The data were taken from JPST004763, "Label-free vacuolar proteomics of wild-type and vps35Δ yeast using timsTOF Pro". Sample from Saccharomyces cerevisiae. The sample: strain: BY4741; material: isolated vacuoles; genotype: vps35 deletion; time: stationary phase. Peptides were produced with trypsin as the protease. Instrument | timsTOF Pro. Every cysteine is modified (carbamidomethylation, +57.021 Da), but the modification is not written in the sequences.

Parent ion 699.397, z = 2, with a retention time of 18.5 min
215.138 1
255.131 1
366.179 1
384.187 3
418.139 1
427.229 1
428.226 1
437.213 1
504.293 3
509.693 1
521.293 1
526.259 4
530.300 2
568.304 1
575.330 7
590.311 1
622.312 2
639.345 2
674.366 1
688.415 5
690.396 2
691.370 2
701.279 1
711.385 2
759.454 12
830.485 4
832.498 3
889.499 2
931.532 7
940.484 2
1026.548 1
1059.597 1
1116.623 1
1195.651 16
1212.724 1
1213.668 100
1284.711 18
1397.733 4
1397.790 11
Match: IAPGQTAALAMVVR
Assignment confidence: confident, 99%
Mods: none | Molecular formula: C61H108N18O17S | Calculated mass: 1396.7861 Da | Matched intensity: 87% | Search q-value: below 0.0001 | Stretches of unproven order: M11-R14
Fragment assignments: y12+ 1213.67, y13+ 1284.71, y12-H2O+ 1195.65, y7+ 759.45, prec+ 1397.79, y5+ 575.33, y9+ 931.53, y6+ 688.42, PGQTAA internal 526.26, y8+ 830.49, y4+ 504.29, PGQT internal 384.19, prec-H2O++ 690.40, b7+ 639.35, y10++ 530.30, b7-NH3+ 622.31, b6+ 568.30, y10+ 1059.60, y10-H2O++ 521.29, y11+ 1116.62